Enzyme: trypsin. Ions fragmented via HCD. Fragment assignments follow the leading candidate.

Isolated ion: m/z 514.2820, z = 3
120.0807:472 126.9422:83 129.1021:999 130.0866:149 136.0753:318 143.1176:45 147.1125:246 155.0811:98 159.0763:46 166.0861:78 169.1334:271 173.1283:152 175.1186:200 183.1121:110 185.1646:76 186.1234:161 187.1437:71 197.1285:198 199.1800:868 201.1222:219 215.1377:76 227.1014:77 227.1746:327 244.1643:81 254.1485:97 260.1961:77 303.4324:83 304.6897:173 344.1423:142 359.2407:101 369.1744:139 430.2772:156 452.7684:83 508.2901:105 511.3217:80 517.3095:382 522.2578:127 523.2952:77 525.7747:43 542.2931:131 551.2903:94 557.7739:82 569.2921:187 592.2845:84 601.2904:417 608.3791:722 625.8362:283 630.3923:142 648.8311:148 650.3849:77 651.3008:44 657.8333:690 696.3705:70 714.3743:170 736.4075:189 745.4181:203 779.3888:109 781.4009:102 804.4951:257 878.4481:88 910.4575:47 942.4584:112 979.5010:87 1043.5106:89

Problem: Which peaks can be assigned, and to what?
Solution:
y1-18 129.1021
y1-17 130.0866
imm. Y 136.0753
y1 147.1125
a2 199.1800
b2 227.1746
y2 260.1961
y4 522.2578
y9-64^2 525.7747
y9^2 557.7739
y10-64^2 569.2921
y10-18^2 592.2845
y10^2 601.2904
y11-64^2 625.8362
y11-18^2 648.8311
y5 651.3008
y11^2 657.8333
y12^2 714.3743
y6 779.3888
y7 942.4584
y8-64 979.5010
y8 1043.5106

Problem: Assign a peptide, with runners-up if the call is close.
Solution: LLLSATYKEDM(ox)LK, 0.99

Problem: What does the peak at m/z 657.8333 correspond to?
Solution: The ion y11^2 gives the peak at m/z 657.8333; it corresponds to the last 11 residues (LSATYKEDMLK), charge 2+.

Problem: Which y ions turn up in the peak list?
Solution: y1, y2, y4, y5, y6, y7, y8, y9, y10, y11 and y12.